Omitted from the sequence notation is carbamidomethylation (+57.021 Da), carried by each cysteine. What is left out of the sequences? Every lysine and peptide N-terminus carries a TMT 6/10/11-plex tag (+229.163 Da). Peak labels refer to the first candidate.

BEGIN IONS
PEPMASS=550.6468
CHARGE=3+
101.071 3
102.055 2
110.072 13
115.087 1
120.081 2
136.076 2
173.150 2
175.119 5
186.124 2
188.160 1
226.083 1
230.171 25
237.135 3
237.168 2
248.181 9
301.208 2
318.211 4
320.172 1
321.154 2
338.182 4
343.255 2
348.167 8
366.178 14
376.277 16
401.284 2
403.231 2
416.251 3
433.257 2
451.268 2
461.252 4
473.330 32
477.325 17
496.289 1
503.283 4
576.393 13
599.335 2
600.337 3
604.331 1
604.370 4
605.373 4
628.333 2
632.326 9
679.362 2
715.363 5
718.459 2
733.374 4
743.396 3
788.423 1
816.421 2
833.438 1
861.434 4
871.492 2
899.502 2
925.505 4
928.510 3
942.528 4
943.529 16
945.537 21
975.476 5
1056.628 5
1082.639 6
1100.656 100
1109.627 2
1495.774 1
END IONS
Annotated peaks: 101.07 [immonium Q], 102.06 [immonium E], 230.17 [intact tag], 376.28 [y1], 416.25 [b1], 477.33 [y2], 503.28 [b2], 576.39 [y3], 604.33 [a3], 632.33 [b3], 715.36 [b4-18], 733.37 [b4], 833.44 [a5], 861.43 [b5], 975.48 [b6]
ID: WSETQNVVTK, probability 0.99
Modifications: only the fixed ones
Formula: C68[13C]8H122N16[15N]2O22
Monoisotopic mass: 1648.9190 Da
Precursor mass error: -0.3 ppm
Explained intensity: 26%
Cleavages seen: 9 of 9
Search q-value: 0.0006
Organism: Homo sapiens
Measured neutral mass: 1648.919 Da

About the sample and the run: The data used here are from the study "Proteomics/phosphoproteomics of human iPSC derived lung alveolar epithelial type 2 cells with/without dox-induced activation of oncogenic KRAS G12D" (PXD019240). The sample was taken from Homo sapiens. Sample details: strain: iPSC line with NKX2-1 GFP and SFTPC tdTomato reporters; material: iPSC-derived alveolar epithelial type 2 cells; genotype: doxycycline-inducible KRAS G12D in AAVS1; extract: whole proteome; tmt mix: doxycycline vs vehicle. The peptides result from digestion with trypsin. What were the spectra measured on? Q Exactive HF-X. Fragment m/z values are singly charged equivalents where a charge could be assigned, and as recorded otherwise.